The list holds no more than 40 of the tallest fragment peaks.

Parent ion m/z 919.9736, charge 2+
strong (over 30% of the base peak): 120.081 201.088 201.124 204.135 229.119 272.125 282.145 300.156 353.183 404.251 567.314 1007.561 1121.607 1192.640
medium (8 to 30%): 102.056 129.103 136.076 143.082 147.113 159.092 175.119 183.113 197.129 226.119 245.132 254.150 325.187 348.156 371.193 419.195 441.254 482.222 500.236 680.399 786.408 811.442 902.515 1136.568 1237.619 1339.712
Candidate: EVAAEFANPVMLYSIGK (99%)
Calculated monoisotopic mass: 1837.9284 Da | Precursor mass error: +2.3 ppm | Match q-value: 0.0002 | Neutral mass: 1837.933 Da
Labelled peaks:
147.113  y1
204.135  y2
404.251  y4
567.314  y5
680.399  y6
811.442  y7
1007.561  y9
1121.607  y10
1192.640  y11
1339.712  y12
229.119  b2
300.156  b3
371.193  b4
500.236  b5
129.103  y1-H2O
282.145  b3-H2O
353.183  b4-H2O
482.222  b5-H2O
102.056  a1
201.124  a2
143.082  int(AA)
197.129  int(PV)
201.088  int(AE)
245.132  int(ML)
272.125  int(AAE)
348.156  int(AEF)
419.195  int(AAEF)
441.254  int(PVML)
120.081  imm(F)
136.076  imm(Y)

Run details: The proteins were cleaved with trypsin. For these measurements the instrument was Q Exactive.